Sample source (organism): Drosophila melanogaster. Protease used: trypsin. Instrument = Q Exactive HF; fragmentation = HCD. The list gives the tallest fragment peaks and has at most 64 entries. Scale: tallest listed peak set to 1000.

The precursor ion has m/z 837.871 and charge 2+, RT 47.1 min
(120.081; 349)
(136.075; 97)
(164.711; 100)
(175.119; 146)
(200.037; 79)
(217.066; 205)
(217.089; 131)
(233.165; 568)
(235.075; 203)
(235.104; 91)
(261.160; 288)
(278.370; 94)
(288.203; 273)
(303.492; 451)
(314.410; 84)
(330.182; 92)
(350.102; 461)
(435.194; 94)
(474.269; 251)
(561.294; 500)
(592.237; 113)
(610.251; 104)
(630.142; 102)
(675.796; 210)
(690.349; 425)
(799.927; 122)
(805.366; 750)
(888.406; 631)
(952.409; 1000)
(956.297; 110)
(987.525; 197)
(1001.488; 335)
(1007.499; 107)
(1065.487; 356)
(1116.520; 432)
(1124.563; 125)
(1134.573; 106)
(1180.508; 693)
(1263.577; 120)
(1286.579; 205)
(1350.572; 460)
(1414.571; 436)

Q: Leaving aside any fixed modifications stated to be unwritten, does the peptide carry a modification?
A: Yes; oxidation on M4 and oxidation on M7.

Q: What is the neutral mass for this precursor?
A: 1673.727 Da; that is (m/z − 1.00728) times 2.

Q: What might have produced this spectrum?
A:
1) LFSM(ox)DLM(ox)DESGEIR - 0.99

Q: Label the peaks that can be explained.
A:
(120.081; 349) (imm F)
(136.075; 97) (none)
(164.711; 100) (none)
(175.119; 146) (y1)
(200.037; 79) (none)
(217.066; 205) (internal-SM(ox)-H2O)
(217.089; 131) (none)
(233.165; 568) (a2)
(235.075; 203) (internal-SM(ox))
(235.104; 91) (none)
(261.160; 288) (b2)
(278.370; 94) (none)
(288.203; 273) (y2)
(303.492; 451) (none)
(314.410; 84) (none)
(330.182; 92) (b3-H2O)
(350.102; 461) (internal-SM(ox)D)
(435.194; 94) (none)
(474.269; 251) (y4)
(561.294; 500) (y5)
(592.237; 113) (b5-H2O)
(610.251; 104) (b5)
(630.142; 102) (none)
(675.796; 210) (none)
(690.349; 425) (y6)
(799.927; 122) (none)
(805.366; 750) (y7)
(888.406; 631) (y8-CH4SO)
(952.409; 1000) (y8)
(956.297; 110) (none)
(987.525; 197) (none)
(1001.488; 335) (y9-CH4SO)
(1007.499; 107) (none)
(1065.487; 356) (y9)
(1116.520; 432) (y10-CH4SO)
(1124.563; 125) (none)
(1134.573; 106) (none)
(1180.508; 693) (y10)
(1263.577; 120) (none)
(1286.579; 205) (none)
(1350.572; 460) (none)
(1414.571; 436) (y12)

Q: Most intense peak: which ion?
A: The m/z 952.409 peak is y8, meaning the last 8 residues (MDESGEIR), charge 1+.

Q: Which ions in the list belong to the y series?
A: y1, y2, y4, y5, y6, y7, y8, y9, y10 and y12.

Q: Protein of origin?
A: Replication protein A 70 kDa DNA-binding subunit (RPA1, Q24492), residues 203 to 216.

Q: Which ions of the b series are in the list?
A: b2 and b5.